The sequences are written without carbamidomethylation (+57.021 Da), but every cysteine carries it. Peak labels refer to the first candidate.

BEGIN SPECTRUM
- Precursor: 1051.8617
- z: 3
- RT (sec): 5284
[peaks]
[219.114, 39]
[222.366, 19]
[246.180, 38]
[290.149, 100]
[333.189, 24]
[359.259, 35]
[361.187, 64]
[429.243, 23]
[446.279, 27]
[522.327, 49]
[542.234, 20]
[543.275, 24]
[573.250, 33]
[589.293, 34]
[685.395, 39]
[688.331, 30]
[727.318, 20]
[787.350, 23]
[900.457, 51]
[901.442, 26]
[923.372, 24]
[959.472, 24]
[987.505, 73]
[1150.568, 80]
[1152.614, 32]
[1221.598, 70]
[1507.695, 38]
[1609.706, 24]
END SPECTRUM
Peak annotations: b3 = 290.149, y9 = 1150.568, y8 = 987.505, y10 = 1221.598, b4 = 361.187, y4 = 522.327, y5 = 685.395, y2 = 246.180, y3 = 359.259, b6 = 589.293, a4 = 333.189, b10 = 959.472
Candidates: {"AAFALDVDGVSDVITATGTQAYSSQYYIVK": "fairly confident, 90%"}
Calculated mass: 3152.5554 Da; Matched intensity: 58%; Bonds covered: 11 of 29; Protein: Foldase protein PrsA (prsA, Q97R51); Residues: 209-238; Organism: Streptococcus pneumoniae

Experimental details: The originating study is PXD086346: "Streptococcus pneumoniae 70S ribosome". The analysed material came from Streptococcus pneumoniae TIGR4. The protease used was trypsin. Data were collected on Q Exactive HF.